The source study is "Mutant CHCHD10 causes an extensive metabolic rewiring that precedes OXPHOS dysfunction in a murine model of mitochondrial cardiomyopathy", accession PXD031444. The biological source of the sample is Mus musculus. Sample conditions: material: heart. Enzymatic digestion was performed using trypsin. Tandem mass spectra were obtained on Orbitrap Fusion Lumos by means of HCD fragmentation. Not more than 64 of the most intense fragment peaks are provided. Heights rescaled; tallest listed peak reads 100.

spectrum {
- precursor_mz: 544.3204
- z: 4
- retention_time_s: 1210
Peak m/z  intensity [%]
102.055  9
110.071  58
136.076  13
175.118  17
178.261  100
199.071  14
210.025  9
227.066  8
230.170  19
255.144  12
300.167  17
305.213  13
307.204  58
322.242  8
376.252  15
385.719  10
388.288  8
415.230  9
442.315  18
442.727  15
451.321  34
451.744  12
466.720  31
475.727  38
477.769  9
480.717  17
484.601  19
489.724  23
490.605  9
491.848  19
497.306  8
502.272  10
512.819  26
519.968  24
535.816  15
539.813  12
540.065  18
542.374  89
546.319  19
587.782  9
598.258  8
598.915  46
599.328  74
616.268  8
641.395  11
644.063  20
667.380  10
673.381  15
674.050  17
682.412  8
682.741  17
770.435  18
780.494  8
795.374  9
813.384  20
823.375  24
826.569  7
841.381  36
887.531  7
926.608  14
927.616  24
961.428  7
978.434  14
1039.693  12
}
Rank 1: EDSQRPGAHLTVK[+304.2071]K[+304.2071] (confidence 99%)
Elemental formula: C82[13C]14H162N24[15N]4O28 | Mass error: +2.8 ppm | Explained intensity: 41% | Backbone bonds with an ion: 9 of 13 | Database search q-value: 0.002 | Protein match: Heterogeneous nuclear ribonucleoprotein A1 (Hnrnpa1, P49312) | Organism: Mus musculus | Precursor neutral mass: 2173.252 Da | Residues whose order the peaks leave open: S3-R5, P6-A8
Fragment matches: 102.055 a1, 110.071 H immonium, 227.066 b2-H2O, 305.213 tag ion, 442.315 y2++, 451.321 y1, 480.717 b9-H2O++, 489.724 b9++, 491.848 y3++, 539.813 precursor-H2O++++, 540.065 precursor-NH3++++, 542.374 y4++, 587.782 b11-H2O++, 598.258 b5-H2O, 598.915 y5++, 616.268 b5, 644.063 y12+++, 682.412 y13+++, 682.741 y13+++ isotope, 813.384 a8, 823.375 b8-H2O, 841.381 b8, 978.434 b9